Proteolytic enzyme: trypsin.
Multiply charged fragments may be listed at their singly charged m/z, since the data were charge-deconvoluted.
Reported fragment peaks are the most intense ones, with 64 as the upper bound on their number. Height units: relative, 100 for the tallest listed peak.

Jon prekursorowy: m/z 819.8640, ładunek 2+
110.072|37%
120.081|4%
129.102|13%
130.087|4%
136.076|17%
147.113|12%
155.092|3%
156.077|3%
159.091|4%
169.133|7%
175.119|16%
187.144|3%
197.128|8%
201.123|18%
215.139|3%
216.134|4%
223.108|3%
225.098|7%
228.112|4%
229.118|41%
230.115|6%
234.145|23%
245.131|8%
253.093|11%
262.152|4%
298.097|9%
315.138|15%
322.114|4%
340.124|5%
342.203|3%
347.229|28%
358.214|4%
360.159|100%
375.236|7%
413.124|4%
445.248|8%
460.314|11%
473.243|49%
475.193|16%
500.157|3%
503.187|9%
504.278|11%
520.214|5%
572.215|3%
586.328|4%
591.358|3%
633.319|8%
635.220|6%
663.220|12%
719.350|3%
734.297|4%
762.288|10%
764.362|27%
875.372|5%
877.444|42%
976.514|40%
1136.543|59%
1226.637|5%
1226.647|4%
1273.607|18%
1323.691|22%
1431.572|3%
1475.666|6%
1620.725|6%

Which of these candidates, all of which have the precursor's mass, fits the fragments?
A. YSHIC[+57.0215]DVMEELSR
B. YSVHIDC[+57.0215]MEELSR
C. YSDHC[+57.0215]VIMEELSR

C, that is, YSDHC[+57.0215]VIMEELSR. Matched b and y ion counts: 8 for A, 9 for B and 15 for C.

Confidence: secure, 99%
Assignments: 110.072: immonium H, 136.076: immonium Y, 175.119: y(1), 223.108: a(2), 262.152: y(2), 322.114: internal SDH-H2O, 340.124: internal SDH, 375.236: y(3), 413.124: internal DHC[+57.0215], 473.243: internal VIME, 475.193: a(4), 500.157: internal SDHC[+57.0215], 503.187: b(4), 504.278: y(4), 633.319: y(5), 635.220: a(5), 663.220: b(5), 734.297: a(6), 762.288: b(6), 764.362: y(6), 875.372: b(7), 877.444: y(7), 976.514: y(8), 1136.543: y(9), 1273.607: y(10), 1475.666: y(12)